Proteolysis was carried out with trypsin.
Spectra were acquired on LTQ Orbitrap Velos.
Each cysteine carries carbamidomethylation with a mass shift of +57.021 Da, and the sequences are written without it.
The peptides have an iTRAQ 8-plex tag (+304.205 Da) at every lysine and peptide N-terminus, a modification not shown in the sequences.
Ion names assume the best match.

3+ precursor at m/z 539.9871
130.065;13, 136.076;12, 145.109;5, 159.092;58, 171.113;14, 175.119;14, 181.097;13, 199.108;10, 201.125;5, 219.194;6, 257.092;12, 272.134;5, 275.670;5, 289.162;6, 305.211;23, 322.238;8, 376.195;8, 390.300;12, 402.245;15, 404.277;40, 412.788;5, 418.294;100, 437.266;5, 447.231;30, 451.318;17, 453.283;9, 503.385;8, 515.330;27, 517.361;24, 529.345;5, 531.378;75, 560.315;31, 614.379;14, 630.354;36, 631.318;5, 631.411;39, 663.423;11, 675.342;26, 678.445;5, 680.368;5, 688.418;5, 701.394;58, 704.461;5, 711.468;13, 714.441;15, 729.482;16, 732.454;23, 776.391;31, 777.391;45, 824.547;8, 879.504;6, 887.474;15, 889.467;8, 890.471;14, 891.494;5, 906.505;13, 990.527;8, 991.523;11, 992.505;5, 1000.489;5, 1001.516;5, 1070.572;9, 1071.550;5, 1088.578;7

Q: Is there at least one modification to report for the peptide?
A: No.

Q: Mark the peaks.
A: y1 at 175.119, y3 at 376.195, y4 at 447.231, y5 at 560.315, y6 at 675.342, y7 at 776.391, y8 at 889.467, y9 at 990.527, b1 at 418.294, b2 at 531.378, b4 at 729.482, b4-H2O at 711.468, b5-H2O at 824.547, a1 at 390.300, a2 at 503.385, intact tag at 305.211

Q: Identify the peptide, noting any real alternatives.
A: LLPTLTDLANSR (98%)

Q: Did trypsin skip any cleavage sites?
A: Missed sites: 0.

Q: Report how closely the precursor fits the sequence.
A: Taking 539.9874 as the calculated m/z, the error equals -0.6 ppm.